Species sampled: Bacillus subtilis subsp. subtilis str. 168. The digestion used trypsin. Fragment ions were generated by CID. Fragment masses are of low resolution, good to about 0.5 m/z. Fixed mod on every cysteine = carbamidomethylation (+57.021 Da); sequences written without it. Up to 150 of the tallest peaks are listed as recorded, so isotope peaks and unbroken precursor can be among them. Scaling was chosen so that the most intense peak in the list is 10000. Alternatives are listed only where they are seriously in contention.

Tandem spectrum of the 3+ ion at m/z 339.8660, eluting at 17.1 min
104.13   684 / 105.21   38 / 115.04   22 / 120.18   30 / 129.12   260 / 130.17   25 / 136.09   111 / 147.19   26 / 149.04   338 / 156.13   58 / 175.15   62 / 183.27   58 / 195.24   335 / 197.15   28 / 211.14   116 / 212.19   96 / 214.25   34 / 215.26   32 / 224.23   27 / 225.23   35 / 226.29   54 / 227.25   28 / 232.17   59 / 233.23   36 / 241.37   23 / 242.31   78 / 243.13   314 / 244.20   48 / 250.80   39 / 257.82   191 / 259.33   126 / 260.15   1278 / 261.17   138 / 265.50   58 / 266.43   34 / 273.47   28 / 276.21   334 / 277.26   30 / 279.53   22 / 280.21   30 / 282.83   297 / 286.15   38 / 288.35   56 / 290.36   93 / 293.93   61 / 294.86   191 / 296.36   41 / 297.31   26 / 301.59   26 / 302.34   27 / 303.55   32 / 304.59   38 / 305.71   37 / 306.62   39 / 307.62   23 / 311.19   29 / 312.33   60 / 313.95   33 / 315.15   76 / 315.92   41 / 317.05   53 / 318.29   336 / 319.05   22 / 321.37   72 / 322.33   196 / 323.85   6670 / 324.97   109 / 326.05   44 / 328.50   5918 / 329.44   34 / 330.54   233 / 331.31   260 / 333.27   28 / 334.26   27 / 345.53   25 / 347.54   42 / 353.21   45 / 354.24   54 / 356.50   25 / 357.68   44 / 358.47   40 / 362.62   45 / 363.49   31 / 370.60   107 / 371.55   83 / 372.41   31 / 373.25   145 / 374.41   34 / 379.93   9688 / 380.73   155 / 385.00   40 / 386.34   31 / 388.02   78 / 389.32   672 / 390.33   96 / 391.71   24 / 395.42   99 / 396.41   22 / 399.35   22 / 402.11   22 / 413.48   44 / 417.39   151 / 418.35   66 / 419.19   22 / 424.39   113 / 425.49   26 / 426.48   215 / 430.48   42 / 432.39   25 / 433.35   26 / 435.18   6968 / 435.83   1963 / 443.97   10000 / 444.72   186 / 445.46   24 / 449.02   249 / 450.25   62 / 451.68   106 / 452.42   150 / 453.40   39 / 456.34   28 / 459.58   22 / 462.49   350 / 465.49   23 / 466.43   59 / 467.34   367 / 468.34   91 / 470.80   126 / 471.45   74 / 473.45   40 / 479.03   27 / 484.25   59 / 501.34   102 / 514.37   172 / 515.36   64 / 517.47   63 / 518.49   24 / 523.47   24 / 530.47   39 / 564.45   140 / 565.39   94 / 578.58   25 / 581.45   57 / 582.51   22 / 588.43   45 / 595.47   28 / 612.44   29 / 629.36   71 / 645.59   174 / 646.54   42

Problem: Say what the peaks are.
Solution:
195.24 → y3++
243.13 → b2-NH3
260.15 → b2
276.21 → y2
379.93 → y7++
389.32 → y3
390.33 → y3 iso1
443.97 → y8++

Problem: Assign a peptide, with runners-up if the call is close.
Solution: MQIGAKLTR
P(correct): 0.99
Next best: none

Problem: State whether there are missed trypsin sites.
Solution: 1, located after K6.

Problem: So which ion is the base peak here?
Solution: m/z 443.97 is due to y8++, that is, the last 8 residues (QIGAKLTR), charge 2+.